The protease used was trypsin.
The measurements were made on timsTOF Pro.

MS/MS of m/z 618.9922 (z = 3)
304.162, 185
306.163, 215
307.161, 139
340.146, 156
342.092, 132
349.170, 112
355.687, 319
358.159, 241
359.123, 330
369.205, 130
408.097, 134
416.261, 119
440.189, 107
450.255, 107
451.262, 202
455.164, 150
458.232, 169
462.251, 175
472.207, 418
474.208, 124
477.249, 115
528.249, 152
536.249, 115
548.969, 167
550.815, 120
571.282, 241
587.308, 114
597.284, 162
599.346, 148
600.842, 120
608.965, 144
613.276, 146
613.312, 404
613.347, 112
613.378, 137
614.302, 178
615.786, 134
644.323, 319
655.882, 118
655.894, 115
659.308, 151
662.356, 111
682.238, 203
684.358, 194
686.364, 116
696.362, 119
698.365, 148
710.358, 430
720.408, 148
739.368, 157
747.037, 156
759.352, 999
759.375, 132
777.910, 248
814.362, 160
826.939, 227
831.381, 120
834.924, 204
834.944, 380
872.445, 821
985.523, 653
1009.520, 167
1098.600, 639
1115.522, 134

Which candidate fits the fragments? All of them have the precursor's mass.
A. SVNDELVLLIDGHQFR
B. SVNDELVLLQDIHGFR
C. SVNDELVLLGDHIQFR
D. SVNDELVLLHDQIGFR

A fits best. The matched b and y ions number 12 for A, 8 for B, 9 for C and 8 for D.

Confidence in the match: almost certain
Interpreted peaks: {"759.352": "y6", "872.445": "y7", "985.523": "y8", "1098.600": "y9", "472.207": "int(NDEL)", "613.312": "precursor-17^3+", "834.944": "y14^2+", "359.123": "int(NDE)", "644.323": "y5", "777.910": "y13^2+", "358.159": "int(DEL)", "739.368": "b7-18", "599.346": "y10^2+", "720.408": "y12^2+", "655.882": "y11^2+", "587.308": "y4", "450.255": "y3"}